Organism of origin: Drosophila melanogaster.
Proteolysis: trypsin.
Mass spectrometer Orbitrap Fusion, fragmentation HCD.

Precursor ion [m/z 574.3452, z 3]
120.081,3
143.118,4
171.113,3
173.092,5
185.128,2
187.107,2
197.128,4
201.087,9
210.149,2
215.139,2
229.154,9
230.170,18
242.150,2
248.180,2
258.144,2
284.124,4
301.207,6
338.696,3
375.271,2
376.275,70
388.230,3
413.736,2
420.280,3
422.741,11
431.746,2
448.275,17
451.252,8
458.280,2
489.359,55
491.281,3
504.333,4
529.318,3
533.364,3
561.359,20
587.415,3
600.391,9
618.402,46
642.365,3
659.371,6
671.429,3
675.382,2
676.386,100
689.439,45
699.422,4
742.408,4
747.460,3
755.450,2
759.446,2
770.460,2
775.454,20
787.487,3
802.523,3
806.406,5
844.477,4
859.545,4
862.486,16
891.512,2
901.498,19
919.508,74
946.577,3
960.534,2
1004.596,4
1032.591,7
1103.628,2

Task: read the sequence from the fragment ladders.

Given a precursor m/z of 574.3452 and a charge of 3+, the neutral mass equals 1720.014 Da.

We read the y series from the C-terminus, starting from water plus a proton (19.018):
y1 376.275: +357.257 = K(+229.16)
y2 489.359: +113.084 = L/I
y3 618.402: +129.043 = E
y4 689.439: +71.037 = A
y5 802.523: +113.084 = L/I
y6 859.545: +57.022 = G
y7 946.577: +87.032 = S
From the final y ion to the whole peptide (MH+): 774.44 = a gap (residues unknown)

From a start of one proton (1.007), the b ions read from the N-terminal end:
b1 301.207: +300.200 = A with the terminal +229.16
b2 448.275: +147.068 = F
b3 561.359: +113.084 = L/I
b4 676.386: +115.027 = D
b5 775.454: +99.068 = V
b6 862.486: +87.032 = S
b7 919.508: +57.022 = G
b8 1032.591: +113.083 = L/I
b9 1103.628: +71.037 = A
Spacing between the final b ion and MH+ minus water: 599.38 = a gap (residues unknown)

The peptide [+229.1629]-AFIDVSGLAELK[+229.1629] is the match, with a theoretical mass of 1720.018 Da. Note that the steps do not separate L from I.

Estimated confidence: 0.99
Interpreted peaks: 376.275 (y1); 489.359 (y2); 618.402 (y3); 689.439 (y4); 802.523 (y5); 859.545 (y6); 946.577 (y7); 301.207 (b1); 448.275 (b2); 561.359 (b3); 676.386 (b4); 775.454 (b5); 862.486 (b6); 919.508 (b7); 1032.591 (b8); 1103.628 (b9); 600.391 (y3-H2O); 671.429 (y4-H2O); 844.477 (b6-H2O); 901.498 (b7-H2O); 420.280 (a2); 533.364 (a3); 747.460 (a5); 891.512 (a7); 1004.596 (a8); 143.118 (int GL-CO); 171.113 (int GL); 173.092 (int AE-CO); 185.128 (int LA); 187.107 (int VS); 201.087 (int AE); 242.150 (int GLA); 258.144 (int SGL); 120.081 (imm(F)); 230.170 (tag ion)